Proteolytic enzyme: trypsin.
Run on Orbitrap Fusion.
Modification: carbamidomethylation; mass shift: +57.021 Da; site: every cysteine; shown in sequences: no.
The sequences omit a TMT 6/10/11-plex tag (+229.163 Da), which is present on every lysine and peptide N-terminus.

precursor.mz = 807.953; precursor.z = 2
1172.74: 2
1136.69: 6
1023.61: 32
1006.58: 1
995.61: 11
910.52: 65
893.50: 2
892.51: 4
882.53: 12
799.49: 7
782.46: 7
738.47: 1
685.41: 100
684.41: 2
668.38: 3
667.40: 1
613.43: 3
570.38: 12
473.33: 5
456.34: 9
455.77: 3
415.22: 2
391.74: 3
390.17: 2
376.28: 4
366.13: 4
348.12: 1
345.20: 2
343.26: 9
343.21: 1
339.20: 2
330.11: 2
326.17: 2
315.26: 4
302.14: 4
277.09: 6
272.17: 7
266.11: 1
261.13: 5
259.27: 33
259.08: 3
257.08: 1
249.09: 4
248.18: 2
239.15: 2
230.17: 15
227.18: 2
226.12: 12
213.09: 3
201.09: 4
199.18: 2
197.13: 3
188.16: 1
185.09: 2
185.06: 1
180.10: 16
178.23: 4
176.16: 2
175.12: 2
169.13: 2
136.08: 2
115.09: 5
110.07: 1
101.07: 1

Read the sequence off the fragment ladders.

The precursor has m/z 807.953 and charge 2+, which gives a neutral mass of 1613.891 Da.

From the N-terminus, the b series, with one proton (1.007) as its origin:
b1 343.26: +342.25 = L/I with the terminal +229.16
b2 456.34: +113.08 = L/I
b3 570.38: +114.04 = N
b4 685.41: +115.03 = D
b5 782.46: +97.05 = P
b6 910.52: +128.06 = Q
b7 1023.61: +113.09 = L/I
b8 1136.69: +113.08 = L/I
Gap between the last b ion and the whole peptide (MH+, less water): 460.20 = a stretch of undetermined residues

Reading, N- to C-terminus: LLNDPQLL[460.20 Da] (unresolved stretches are given as masses). L is written for L/I.

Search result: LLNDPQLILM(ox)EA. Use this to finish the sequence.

460.20 = LM(ox)EA (calculated 460.199)
Calculated mass 1613.890 Da; observed 1613.891 Da.

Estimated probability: 0.99
Fragment annotation: b4 685.41, b6 910.52, b7 1023.61, whole tag 230.17, a6 882.53, internal PQ 226.12, b3 570.38, a7 995.61, b2 456.34, b1 343.26, b5 782.46, b8 1136.69, internal M(ox)E 277.09, internal LM(ox) 261.13, internal M(ox)E-CO 249.09, y3 366.13, a1 315.26, b6-H2O 892.51, y2-H2O 201.09, y3-CH4SO 302.14, b4-NH3 668.38, internal DP 213.09, internal M(ox)E-H2O 259.08, internal LM(ox)E 390.17, internal PQL 339.20, internal LI 227.18, y4-CH4SO 415.22, b6-NH3 893.50, internal DP-CO 185.09, internal LI-CO 199.18, b4-H2O 667.40, b7-NH3 1006.58, Imm-Q 101.07, y3-H2O 348.12